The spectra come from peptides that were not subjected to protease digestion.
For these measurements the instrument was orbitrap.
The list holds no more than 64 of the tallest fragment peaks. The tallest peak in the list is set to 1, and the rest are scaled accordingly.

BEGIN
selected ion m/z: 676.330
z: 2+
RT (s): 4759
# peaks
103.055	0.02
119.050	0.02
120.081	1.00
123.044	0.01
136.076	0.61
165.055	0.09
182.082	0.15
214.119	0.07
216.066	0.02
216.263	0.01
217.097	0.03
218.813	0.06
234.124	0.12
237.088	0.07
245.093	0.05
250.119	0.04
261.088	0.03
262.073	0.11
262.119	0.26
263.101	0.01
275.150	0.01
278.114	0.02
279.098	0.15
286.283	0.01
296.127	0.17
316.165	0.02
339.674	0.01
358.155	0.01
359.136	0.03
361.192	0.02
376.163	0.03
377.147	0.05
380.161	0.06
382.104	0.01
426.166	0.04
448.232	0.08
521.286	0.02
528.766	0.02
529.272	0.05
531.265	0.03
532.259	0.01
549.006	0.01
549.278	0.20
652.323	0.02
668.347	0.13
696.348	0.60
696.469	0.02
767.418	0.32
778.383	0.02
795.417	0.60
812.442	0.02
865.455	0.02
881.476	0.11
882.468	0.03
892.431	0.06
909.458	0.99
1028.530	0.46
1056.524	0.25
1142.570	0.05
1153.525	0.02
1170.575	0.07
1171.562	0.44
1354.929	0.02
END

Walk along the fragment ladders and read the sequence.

Neutral mass 1350.645 Da (precursor m/z 676.330, 2+).

The b ions, taken from the N-terminus, build up from a proton (1.007):
b? 448.232: +447.225 = a gap, left open
b? 549.278: +101.046 = T
b? 696.348: +147.070 = F
b? 795.417: +99.069 = V
b? 909.458: +114.041 = N
b? 1056.524: +147.066 = F
b? 1170.575: +114.051 = N
Step from the last b ion to MH+ less water: 163.07 = Y

From these steps alone: {447.225}TFVNFNY.

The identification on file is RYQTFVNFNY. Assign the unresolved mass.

447.225 = RYQ (calculated 447.223)
The peptide's calculated mass is 1350.636 Da.

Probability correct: 0.99
Marked peaks: 182.082 is y1; 296.127 is y2; 448.232 is b3; 549.278 is b4; 696.348 is b5; 795.417 is b6; 909.458 is b7; 1056.524 is b8; 528.766 is b8++; 1170.575 is b9; 278.114 is y2-H2O; 279.098 is y2-NH3; 426.166 is y3-NH3; 531.265 is b4-H2O; 532.259 is b4-NH3; 339.674 is b5-H2O++; 778.383 is b6-NH3; 892.431 is b7-NH3; 521.286 is a4; 767.418 is a6; 1028.530 is a8; 1142.570 is a9; 214.119 is internal-VN; 234.124 is internal-NF-CO; 262.119 is internal-NF; 376.163 is internal-NFN; 120.081 is imm(F); 136.076 is imm(Y)